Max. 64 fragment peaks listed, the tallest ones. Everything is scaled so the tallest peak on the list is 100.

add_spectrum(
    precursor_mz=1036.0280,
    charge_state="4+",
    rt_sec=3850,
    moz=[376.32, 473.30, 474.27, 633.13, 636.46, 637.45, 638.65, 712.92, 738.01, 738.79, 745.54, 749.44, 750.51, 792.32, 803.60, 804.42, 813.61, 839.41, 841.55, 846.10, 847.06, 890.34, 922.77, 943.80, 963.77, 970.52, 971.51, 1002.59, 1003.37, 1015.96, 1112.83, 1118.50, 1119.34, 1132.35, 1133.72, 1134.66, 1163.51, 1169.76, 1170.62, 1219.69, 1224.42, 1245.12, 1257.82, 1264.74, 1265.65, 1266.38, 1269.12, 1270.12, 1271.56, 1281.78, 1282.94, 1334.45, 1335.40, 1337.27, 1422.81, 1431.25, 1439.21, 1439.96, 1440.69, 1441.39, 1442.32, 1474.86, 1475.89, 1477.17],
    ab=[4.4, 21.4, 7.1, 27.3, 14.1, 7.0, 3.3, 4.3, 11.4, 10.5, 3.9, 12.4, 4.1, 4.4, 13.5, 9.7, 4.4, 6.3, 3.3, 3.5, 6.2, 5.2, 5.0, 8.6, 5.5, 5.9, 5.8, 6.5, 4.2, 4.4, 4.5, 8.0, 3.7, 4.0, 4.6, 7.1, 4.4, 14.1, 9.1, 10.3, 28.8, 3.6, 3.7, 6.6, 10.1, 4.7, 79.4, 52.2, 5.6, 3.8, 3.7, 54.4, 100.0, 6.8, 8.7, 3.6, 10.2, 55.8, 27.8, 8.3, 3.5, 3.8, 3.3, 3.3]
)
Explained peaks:
376.32: y1
473.30: y2
474.27: y2 iso1
633.13: y9^2
636.46: y3
637.45: y3 iso1
738.01: y11^2
749.44: y4
750.51: y4 iso1
803.60: y12^2
1169.76: b19^2
1264.74: y9
1334.45: b22^2
1431.25: y23^2
1439.21: b24^2
1474.86: y11
1475.89: y11 iso1
Peptide candidates:
1. [TMT6plex]-GATATYIEEDDVNNYSIHDVVMPLPGFDVIYPK[TMT6plex] | 90%
Molecular formula: C183[13C]8H288N40[15N]2O58S
Error: +0.5 ppm
Share of listed intensity explained: 28%
Bond coverage: 9 of 32
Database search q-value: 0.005
Protein match: Pseudouridylate synthase 7 homolog (PUS7, Q96PZ0)
Location: 508-540
Measured neutral mass: 4140.083 Da
Residues whose order the peaks leave open: G1-D10, D11-D19, P23-L24, P25-V29

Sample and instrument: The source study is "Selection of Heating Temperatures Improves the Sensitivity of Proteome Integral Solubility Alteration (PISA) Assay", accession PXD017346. This sample is of Homo sapiens origin. The sample: material: cell line lysate. For digestion, trypsin was used. Note that the data were acquired on Orbitrap Fusion with CID fragmentation. Low-resolution MS/MS; allow 0.5 m/z on fragment masses.